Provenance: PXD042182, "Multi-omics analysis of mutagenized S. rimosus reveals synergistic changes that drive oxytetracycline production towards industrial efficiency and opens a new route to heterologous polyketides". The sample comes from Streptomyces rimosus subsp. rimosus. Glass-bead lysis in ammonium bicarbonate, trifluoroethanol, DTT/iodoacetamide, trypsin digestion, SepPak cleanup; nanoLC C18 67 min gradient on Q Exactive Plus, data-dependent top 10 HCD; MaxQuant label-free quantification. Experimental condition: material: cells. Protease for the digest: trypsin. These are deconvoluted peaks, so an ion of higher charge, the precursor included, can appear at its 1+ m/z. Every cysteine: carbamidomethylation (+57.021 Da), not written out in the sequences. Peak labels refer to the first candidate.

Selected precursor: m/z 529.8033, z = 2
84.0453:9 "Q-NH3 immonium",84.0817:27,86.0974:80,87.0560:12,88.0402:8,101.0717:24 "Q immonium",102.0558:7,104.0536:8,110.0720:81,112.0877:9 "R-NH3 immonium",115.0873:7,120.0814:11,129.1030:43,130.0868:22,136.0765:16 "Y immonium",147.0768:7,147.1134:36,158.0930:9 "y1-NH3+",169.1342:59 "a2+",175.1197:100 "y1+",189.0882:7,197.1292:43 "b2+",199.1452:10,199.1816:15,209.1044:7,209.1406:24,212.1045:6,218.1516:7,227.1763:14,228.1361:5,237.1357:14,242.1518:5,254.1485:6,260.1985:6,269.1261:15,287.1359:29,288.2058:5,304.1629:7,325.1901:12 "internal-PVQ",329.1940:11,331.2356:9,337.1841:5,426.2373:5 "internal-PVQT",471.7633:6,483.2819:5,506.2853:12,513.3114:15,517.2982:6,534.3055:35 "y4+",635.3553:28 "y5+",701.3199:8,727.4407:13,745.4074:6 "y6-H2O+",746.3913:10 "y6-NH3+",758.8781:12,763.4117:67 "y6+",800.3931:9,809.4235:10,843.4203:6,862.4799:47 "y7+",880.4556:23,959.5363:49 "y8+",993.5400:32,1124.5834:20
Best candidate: VPVQTPVYR 99%
Elemental formula: C49H79N13O13
Monoisotopic mass: 1057.5920 Da
Error: +0.0 ppm
Source protein: L-glutamine:2-deoxy-scyllo-inosose aminotransferase (btrR1, A0ABY3YZ44)
Location: 168-176
Species: Streptomyces rimosus
Precursor neutral mass: 1057.592 Da